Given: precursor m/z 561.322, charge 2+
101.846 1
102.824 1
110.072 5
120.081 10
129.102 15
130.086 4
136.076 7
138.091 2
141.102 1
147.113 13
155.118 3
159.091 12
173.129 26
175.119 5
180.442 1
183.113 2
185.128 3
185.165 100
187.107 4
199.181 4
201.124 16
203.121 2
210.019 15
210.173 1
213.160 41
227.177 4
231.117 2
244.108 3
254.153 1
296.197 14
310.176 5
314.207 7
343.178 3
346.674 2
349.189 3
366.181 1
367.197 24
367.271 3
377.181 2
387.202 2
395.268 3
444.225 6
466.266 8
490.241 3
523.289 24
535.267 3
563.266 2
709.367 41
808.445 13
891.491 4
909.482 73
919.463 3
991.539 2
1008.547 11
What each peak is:
- y1 +K, 147.11
- y2 +Y, 310.18
- y3 +G, 367.20
- y4 +V, 466.27
- y5 +G, 523.29
- y6 +W, 709.37
- y8 +TV, 909.48
- y9 +V, 1008.55
- b2 +IV, 213.16
- b3 +T, 314.21
- y1-H2O, 129.10
- y1-NH3, 130.09
- y3-H2O, 349.19
- y6-NH3²⁺, 346.67
- b3-H2O, 296.20
- b4-H2O, 395.27
- a2, 185.17
- VT-CO internal, 173.13
- VT-H2O internal, 183.11
- VT internal, 201.12
- WG internal, 244.11
- VWG internal, 343.18
- GVGY internal, 377.18
- TVW internal, 387.20
- TVWG internal, 444.23
- immonium Y, 136.08
- immonium W, 159.09
Assignment: IVTVWGVGYK [99%]
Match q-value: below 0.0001
Measured neutral mass: 1120.629 Da

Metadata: Sample: Bacillus subtilis subsp. subtilis str. 168. Digestion was done with trypsin. Instrument | Q Exactive.